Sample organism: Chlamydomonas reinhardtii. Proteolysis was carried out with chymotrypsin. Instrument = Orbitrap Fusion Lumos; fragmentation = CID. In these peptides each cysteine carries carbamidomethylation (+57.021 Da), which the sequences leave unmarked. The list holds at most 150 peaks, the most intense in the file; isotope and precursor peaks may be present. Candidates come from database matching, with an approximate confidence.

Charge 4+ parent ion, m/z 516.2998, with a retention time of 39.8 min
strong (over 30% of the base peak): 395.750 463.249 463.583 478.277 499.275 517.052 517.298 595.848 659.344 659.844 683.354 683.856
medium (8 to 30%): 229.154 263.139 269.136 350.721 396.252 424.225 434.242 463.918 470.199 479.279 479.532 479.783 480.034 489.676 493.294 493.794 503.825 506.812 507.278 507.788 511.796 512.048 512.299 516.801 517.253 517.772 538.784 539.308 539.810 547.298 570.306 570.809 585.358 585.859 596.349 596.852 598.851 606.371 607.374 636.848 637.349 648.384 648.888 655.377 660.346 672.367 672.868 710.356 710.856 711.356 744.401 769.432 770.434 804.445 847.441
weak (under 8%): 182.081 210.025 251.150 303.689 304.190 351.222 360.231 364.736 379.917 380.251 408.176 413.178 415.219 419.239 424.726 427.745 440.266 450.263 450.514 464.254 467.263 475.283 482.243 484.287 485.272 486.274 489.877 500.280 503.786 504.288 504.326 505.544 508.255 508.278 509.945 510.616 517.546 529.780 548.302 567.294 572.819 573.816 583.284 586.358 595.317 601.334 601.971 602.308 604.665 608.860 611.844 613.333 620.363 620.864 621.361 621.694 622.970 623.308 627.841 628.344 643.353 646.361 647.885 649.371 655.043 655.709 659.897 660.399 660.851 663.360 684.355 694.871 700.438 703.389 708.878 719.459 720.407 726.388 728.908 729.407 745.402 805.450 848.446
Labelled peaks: [(303.689, "y5(2+)"), (304.190, "y5(2+) iso1"), (360.231, "y6(2+)"), (395.750, "y7(2+)"), (396.252, "y7(2+) iso1"), (427.745, "b8-18(2+)"), (440.266, "y12(3+)"), (478.277, "y4"), (479.279, "y4 iso1"), (484.287, "b9-18(2+)"), (493.294, "b9(2+)"), (493.794, "b9(2+) iso1"), (503.786, "y9(2+)"), (504.288, "y9(2+) iso1"), (511.796, "parent-18(4+)"), (512.048, "parent-17(4+)"), (512.299, "parent-17(4+) iso1"), (539.308, "y10(2+)"), (539.810, "y10(2+) iso1"), (595.848, "y11(2+)"), (596.349, "y11(2+) iso1"), (596.852, "y11(2+) iso2"), (606.371, "y5"), (607.374, "y5 iso1"), (627.841, "b12-18(2+)"), (628.344, "b12-18(2+) iso1"), (636.848, "b12(2+)"), (637.349, "b12(2+) iso1"), (643.353, "b6"), (655.043, "y18(3+)"), (655.377, "y18(3+) iso1"), (655.709, "y18(3+) iso2"), (659.897, "y12(2+)"), (660.399, "y12(2+) iso1"), (663.360, "b13-18(2+)"), (672.367, "b13(2+)"), (672.868, "b13(2+) iso1"), (719.459, "y6"), (726.388, "b7-18"), (728.908, "b14(2+)"), (729.407, "b14(2+) iso1"), (744.401, "b7"), (745.402, "b7 iso1")]
Top candidate: VTRTQGTKIASEALKGRVF (99%)
Chemical formula: C90H156N28O27 | Monoisotopic mass: 2061.1695 Da | Error: +0.3 ppm | Explained intensity: 29% | Protein match: Small ribosomal subunit protein eS1 (CHLREDRAFT_168484, A8HS48) | Taxon: Chlamydomonas reinhardtii | Measured neutral mass: 2061.170 Da | Order not fixed by the main ion series: T2-G6, S11-E12, G16-F19